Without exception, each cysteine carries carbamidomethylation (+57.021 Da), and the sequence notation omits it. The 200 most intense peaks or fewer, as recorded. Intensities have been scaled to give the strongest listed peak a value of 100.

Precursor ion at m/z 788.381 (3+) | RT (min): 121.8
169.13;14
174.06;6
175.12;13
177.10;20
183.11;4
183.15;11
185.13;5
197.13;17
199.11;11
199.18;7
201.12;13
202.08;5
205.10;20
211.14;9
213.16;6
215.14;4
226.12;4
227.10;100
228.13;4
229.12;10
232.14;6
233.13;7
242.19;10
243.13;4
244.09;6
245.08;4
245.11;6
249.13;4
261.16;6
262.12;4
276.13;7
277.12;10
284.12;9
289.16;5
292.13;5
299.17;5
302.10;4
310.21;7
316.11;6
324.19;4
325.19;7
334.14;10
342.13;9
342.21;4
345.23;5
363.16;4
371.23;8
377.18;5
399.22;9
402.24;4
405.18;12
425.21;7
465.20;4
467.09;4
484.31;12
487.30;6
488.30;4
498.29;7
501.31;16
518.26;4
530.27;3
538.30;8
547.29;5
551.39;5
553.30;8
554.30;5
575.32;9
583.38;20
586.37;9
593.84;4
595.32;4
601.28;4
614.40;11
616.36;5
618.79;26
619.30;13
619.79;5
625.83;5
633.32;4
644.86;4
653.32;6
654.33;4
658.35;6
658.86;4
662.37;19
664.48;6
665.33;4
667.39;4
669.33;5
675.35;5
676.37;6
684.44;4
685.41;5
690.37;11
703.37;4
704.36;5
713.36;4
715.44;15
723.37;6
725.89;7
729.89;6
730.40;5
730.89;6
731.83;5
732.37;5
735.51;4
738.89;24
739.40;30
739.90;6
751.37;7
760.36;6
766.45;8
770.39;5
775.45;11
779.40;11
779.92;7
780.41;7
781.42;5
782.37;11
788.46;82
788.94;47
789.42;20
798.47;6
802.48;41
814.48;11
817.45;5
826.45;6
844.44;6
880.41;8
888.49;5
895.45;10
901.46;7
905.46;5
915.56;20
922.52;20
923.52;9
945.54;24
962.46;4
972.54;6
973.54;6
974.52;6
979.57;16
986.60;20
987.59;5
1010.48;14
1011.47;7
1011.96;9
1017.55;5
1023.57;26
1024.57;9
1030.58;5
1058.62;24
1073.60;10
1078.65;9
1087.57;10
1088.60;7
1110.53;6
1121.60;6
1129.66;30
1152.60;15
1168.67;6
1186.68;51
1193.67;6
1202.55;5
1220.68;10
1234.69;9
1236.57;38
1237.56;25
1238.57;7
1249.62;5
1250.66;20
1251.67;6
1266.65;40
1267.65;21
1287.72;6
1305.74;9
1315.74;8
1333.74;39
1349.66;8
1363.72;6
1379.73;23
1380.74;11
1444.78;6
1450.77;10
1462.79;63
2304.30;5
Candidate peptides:
1) PQTGLSFLGPEPEDLEDLYSR (prob. 90%)
Mods: none
Molecular formula: C105H159N25O37
Bond coverage: 11 of 20
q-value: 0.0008
Order not fixed by the main ion series: P1-Q2, T3-L8, P10-E11, P12-E13, Y19-S20
Peaks accounted for: y1 (175.12) | y3 (425.21) | y4 (538.30) | y5 (653.32) | y6 (782.37) | y7 (895.45) | y8 (1010.48) | y10 (1236.57) | y10²⁺ (618.79) | y12²⁺ (731.83) | y13²⁺ (760.36) | b2 (226.12) | b8 (844.44) | b9 (901.46) | b7-H2O (713.36) | b8-H2O (826.45) | b11-NH3 (1110.53) | a3 (299.17)

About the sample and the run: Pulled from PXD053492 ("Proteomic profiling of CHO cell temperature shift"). The sample was obtained from Cricetulus griseus. Sample details: strain: CHO-K1 (monoclonal antibody producing); material: cells; medium: SFM-II; treatment: temperature shift to 31 °C. The sample was digested using trypsin. Setup: Orbitrap Eclipse, HCD.